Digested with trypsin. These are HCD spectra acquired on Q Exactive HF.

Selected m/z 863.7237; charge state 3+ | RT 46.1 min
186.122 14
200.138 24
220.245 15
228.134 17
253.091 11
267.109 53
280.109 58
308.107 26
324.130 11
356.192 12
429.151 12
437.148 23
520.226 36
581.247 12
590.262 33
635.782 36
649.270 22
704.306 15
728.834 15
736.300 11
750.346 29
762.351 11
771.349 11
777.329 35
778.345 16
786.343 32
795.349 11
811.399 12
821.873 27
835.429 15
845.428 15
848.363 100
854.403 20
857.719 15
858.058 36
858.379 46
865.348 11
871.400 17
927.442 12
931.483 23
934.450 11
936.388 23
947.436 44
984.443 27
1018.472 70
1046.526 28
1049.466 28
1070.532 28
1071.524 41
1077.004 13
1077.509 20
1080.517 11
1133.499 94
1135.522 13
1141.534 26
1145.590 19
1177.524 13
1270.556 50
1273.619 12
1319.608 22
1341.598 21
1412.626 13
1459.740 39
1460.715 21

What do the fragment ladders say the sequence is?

With m/z 863.7237 and charge 3+, the precursor has a neutral mass of 2588.149 Da.

y ladder as read from the C-terminus, with water plus a proton (19.018) as the base:
y(n) 520.226: +501.208 = a gap, left open
y(n) 649.270: +129.044 = E
y(n) 777.329: +128.059 = Q
y(n) 848.363: +71.034 = A
y(n) 947.436: +99.073 = V
y(n) 1018.472: +71.036 = A
y(n) 1133.499: +115.027 = D
y(n) 1270.556: +137.057 = H
y(n) 1341.598: +71.042 = A
y(n) 1412.626: +71.028 = A
From the final y ion to the whole peptide (MH+): 1176.53 = a gap, left open

b ladder as read from the N-terminus, with a proton (1.007) as the base:
b2 308.107: +307.100 = a gap (could be C(+57.02) + F, in either order)
b3 437.148: +129.041 = E
b5 736.300: +299.152 = a gap (could be L/I + W, in either order)
b6 865.348: +129.048 = E
b7 936.388: +71.040 = A
b8 1049.466: +113.078 = L/I
b9 1177.524: +128.058 = Q
b11 1319.608: +142.084 = tentatively A + A

Result: {307.100}E{299.152}EALQAAHDAVAQE{501.208}, incomplete where a mass is shown. Mass does not tell L from I, so L stands for either.

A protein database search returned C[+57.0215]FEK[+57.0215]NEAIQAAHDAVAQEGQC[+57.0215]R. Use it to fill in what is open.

307.100 Da is C[+57.0215]F, whose residues add up to 307.099.
299.152 Da is K[+57.0215]N, whose residues add up to 299.159.
501.208 Da is GQC[+57.0215]R, whose residues add up to 501.212.
The whole peptide comes to 2588.150 Da, against 2588.149 measured.

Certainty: good, 90%
Identified fragments:
* 848.363 = y7
* 1133.499 = y10
* 1018.472 = y9
* 280.109 = a2
* 1270.556 = y11
* 947.436 = y8
* 858.058 = prec-NH3 3+
* 635.782 = y11 2+
* 520.226 = y4
* 777.329 = y6
* 786.343 = b13 2+
* 1049.466 = b8
* 984.443 = y18 2+
* 821.873 = b14 2+
* 308.107 = b2
* 1141.534 = y20 2+
* 936.388 = b7
* 437.148 = b3
* 1319.608 = b11
* 649.270 = y5
* 1341.598 = y12
* 854.403 = y16-NH3 2+
* 1077.509 = y19 2+ M+1
* 871.400 = b15 2+
* 857.719 = prec-H2O 3+
* 728.834 = b12 2+
* 1412.626 = y13
* 1077.004 = y19 2+
* 1177.524 = b9
* 927.442 = y17 2+
* 736.300 = b5
* 253.091 = HD internal
* 324.130 = AHD internal
* 865.348 = b6